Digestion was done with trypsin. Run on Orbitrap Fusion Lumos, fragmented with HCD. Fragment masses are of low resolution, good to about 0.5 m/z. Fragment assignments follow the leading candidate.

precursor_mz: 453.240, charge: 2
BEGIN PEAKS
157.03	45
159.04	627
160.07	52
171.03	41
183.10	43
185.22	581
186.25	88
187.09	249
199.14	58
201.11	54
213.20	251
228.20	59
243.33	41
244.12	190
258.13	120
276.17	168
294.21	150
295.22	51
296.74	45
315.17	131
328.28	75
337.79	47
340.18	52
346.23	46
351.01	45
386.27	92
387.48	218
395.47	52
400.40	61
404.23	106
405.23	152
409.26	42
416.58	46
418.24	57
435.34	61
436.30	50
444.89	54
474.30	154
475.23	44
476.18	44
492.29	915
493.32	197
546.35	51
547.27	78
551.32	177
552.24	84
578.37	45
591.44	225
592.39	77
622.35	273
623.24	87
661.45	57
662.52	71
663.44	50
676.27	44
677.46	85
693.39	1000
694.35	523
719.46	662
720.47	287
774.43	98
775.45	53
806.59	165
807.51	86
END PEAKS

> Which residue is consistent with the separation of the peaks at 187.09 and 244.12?
Here the gap is 57.03, a match for glycine (G) with its residue mass of 57.02.

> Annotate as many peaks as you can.
294.21: y2
492.29: y4
591.44: y5
662.52: y6
719.46: y7
187.09: b2
244.12: b3
315.17: b4
276.17: y2-H2O
474.30: y4-H2O
159.04: a2
386.27: a5
493.32: y4 isotope
592.39: y5 isotope
720.47: y7 isotope

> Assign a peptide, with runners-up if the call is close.
DAGAVPTFK
Reliability: 0.99

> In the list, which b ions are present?
b2, b3 and b4.